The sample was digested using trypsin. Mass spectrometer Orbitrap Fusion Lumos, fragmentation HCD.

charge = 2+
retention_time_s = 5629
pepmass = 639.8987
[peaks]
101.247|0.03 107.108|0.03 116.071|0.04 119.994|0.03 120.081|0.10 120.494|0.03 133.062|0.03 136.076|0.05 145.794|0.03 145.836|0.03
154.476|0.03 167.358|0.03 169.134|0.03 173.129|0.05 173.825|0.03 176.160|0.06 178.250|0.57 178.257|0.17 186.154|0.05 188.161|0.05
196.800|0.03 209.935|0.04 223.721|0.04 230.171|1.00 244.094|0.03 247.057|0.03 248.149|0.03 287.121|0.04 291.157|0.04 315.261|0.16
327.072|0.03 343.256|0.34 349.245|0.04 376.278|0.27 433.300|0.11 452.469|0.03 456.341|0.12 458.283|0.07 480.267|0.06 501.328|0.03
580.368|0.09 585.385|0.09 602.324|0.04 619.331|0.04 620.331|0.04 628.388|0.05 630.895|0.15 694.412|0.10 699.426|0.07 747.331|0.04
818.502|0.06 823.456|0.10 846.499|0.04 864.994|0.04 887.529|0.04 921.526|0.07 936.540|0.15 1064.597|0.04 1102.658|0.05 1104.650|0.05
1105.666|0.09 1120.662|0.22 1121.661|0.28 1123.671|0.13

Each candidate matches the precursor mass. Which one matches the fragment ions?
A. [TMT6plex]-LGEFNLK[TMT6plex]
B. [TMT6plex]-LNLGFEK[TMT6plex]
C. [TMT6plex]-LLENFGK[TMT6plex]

C, [TMT6plex]-LLENFGK[TMT6plex]. The counts of b and y ions that match are 3 for A, 3 for B and 11 for C.

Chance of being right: 99%
Fragment matches:
- 376.278: y1+ +K[TMT6plex]
- 433.300: y2+ +G
- 580.368: y3+ +F
- 694.412: y4+ +N
- 823.456: y5+ +E
- 936.540: y6+ +L
- 343.256: b1+ +[TMT6plex]-L
- 456.341: b2+ +L
- 585.385: b3+ +E
- 699.426: b4+ +N
- 846.499: b5+ +F
- 315.261: a1+
- 818.502: a5+
- 630.895: p-H2O++
- 120.081: imm F
- 230.171: intact tag